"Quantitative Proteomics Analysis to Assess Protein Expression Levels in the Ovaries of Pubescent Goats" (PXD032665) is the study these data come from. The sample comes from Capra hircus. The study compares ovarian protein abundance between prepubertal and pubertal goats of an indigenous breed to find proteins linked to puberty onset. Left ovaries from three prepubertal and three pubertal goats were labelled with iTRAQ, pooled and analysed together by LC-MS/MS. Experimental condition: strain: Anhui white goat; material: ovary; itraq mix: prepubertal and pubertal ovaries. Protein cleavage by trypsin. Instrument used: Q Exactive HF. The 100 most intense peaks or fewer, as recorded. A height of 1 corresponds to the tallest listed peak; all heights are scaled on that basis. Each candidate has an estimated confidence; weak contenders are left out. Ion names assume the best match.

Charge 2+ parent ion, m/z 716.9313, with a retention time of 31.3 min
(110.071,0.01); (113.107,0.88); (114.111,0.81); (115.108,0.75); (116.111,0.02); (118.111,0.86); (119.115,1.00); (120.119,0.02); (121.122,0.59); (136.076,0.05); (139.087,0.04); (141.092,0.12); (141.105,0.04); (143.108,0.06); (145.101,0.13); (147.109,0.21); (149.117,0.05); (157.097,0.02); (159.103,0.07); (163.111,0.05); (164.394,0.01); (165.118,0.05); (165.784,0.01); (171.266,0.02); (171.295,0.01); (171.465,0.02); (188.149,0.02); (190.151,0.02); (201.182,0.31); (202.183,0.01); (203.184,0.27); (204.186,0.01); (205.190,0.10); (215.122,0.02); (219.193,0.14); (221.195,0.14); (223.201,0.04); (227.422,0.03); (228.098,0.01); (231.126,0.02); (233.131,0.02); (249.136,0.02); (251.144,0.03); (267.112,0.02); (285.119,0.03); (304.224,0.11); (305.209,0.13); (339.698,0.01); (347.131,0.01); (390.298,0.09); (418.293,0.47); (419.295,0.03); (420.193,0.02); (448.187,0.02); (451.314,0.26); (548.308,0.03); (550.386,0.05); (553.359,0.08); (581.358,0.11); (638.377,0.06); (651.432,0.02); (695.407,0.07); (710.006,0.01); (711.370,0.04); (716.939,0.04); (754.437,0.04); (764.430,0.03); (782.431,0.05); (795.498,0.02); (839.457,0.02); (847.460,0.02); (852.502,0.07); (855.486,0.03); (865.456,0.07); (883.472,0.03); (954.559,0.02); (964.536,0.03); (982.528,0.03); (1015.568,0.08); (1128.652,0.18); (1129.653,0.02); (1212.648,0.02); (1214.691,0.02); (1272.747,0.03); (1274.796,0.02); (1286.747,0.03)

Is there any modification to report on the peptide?
Yes, as follows: an iTRAQ 8-plex tag on the N-terminus and an iTRAQ 8-plex tag on K8.

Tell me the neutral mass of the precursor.
1431.848 Da, the result of (m/z minus 1.00728) times 2.

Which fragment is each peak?
451.314: y1 +K[iTRAQ8plex], 550.386: y2 +V, 651.432: y3 +T, 795.498: y5 +GS, 852.502: y6 +G, 1015.568: y7 +Y, 418.293: b1 +[iTRAQ8plex]-L, 581.358: b2 +Y, 638.377: b3 +G, 695.407: b4 +G, 782.431: b5 +S, 883.472: b6 +T, 982.528: b7 +V, 764.430: b5-H2O, 865.456: b6-H2O, 964.536: b7-H2O, 390.298: a1, 553.359: a2, 754.437: a5, 855.486: a6, 136.076: immonium Y, 305.209: tag ion, 113.107: tag reporter, 114.111: tag reporter, 115.108: tag reporter, 116.111: tag reporter, 118.111: tag reporter, 119.115: tag reporter, 120.119: tag reporter, 121.122: tag reporter, 419.295: b1 M+1

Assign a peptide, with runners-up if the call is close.
[iTRAQ8plex]-LYGGSTVK[iTRAQ8plex]
Reliability: 0.99

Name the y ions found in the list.
y1, y2, y3, y5, y6 and y7.